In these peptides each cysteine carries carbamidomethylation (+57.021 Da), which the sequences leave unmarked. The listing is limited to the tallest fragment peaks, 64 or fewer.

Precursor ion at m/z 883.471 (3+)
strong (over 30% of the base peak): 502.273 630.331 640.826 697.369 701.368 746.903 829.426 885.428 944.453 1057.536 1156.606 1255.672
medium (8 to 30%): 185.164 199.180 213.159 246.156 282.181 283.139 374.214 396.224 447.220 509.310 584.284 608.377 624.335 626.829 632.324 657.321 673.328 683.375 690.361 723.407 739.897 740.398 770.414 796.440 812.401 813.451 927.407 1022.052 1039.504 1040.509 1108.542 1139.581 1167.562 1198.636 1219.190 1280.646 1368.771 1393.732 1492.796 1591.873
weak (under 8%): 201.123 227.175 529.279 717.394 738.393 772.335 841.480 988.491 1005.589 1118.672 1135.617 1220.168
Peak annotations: internal LV-CO 185.164, internal LL-CO 199.180, internal LV 213.159, internal LL 227.175, y2 246.156, internal PGQ 283.139, y3 374.214, internal PGQL 396.224, y4 502.273, internal PGQLL 509.310, b11^2 584.284, internal PGQLLV 608.377, y5 630.331, b12^2 640.826, b13^2 697.369, y6 701.368, b14-NH3^2 738.393, b14^2 746.903, b15^2 796.440, y7-NH3 812.401, y7 829.426, b8 885.428, y8 944.453, b10 1039.504, y9-NH3 1040.509, y9 1057.536, y10-NH3 1139.581, y10 1156.606, b11 1167.562, y11 1255.672, b12 1280.646, b13 1393.732, b14 1492.796, b15 1591.873
Peptide matches:
1) IKQGDEVDPGQLLVVLDQAQQQAR: secure, 99%
Modified residues: none
Elemental formula: C113H190N34O39
Calculated monoisotopic mass: 2647.3929 Da
Bond coverage: 14 of 23
Observed mass: 2647.391 Da
Order not fixed by the main ion series: I1-D8, P9-G10, A23-R24

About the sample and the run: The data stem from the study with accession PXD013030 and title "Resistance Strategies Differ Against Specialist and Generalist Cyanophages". Experimental condition: organism: Synechococcus; treatment: uninfected. The protein sample was treated with trypsin for digestion. Recorded with HCD fragmentation (instrument: Q Exactive).